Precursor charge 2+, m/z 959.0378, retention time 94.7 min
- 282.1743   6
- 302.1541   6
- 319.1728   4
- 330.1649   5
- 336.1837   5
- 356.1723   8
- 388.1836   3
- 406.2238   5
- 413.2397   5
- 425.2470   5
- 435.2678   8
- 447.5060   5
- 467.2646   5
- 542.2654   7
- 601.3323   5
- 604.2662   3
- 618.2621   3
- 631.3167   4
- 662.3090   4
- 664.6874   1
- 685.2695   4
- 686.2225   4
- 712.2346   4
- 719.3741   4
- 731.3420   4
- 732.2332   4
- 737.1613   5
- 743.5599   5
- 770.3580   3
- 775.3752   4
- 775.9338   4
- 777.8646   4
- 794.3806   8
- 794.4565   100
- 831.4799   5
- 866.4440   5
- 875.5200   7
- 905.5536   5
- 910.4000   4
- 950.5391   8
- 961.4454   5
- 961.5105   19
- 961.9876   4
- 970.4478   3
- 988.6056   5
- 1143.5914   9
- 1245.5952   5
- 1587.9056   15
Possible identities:
* DTIPGFLANIAATILTTGK (highly likely, 90%)
Formula: C87H145N21O27; Error: -0.4 ppm; Explained intensity: 42%; Backbone bonds with an ion: 5 of 18; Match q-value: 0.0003; Measured neutral mass: 1916.061 Da; Residues the ladder does not order: D1-I3, P4-F6, L7-N9, A11-L15, T16-K19
Ions assigned: b3+ 330.1649; y4+ 406.2238; b6+ 631.3167; y16++ 794.4565; y9+ 875.5200; precursor-NH3++ 950.5391; y10+ 988.6056; y16+ 1587.9056

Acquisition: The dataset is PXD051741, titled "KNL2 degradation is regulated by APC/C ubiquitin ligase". Sample: Arabidopsis thaliana. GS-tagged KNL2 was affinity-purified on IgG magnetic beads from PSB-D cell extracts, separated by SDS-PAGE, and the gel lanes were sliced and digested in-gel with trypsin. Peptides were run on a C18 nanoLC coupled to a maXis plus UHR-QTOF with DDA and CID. Conditions of this sample: extract: IgG bead affinity purification, in-gel tryptic digest. Protease: trypsin. The peptides were measured on maXis.